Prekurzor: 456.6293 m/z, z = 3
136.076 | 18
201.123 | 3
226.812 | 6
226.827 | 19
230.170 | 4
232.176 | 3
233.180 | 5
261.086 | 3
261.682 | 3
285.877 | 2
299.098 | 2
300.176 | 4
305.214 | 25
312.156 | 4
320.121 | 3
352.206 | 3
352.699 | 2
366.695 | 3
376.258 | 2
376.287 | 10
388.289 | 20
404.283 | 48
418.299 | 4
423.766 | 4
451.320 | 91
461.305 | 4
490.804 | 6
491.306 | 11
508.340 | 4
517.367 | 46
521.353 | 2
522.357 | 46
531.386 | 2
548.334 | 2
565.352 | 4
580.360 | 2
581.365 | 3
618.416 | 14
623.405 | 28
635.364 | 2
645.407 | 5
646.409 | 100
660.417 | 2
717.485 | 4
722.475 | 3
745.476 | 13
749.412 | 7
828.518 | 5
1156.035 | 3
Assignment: (tmtpro)-VIEVTAK(tmtpro) (very strong, 99%)
Mods: a TMTpro tag on the N-terminus and a TMTpro tag on K7 | Precursor mass error: -1.5 ppm | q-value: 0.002 | Source protein: AsmA-like C-terminal domain-containing protein (Bd2199, Q6ML23) | Protein positions: 208-214 | Observed mass: 1366.866 Da | Order not shown by the fragments: none
Fragment matches: 451.320 [y1] | 522.357 [y2] | 261.682 [y2++] | 623.405 [y3] | 722.475 [y4] | 404.283 [b1] | 517.367 [b2] | 646.409 [b3] | 745.476 [b4] | 828.518 [b5-H2O] | 376.287 [a1] | 618.416 [a3] | 717.485 [a4] | 201.123 [internal VT] | 305.214 [whole tag]

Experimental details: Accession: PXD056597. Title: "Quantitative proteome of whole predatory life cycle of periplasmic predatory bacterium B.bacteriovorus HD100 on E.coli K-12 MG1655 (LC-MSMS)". Taxonomy: Bdellovibrio bacteriovorus HD100. The digestion used trypsin. Acquisition instrument: Orbitrap Fusion Lumos.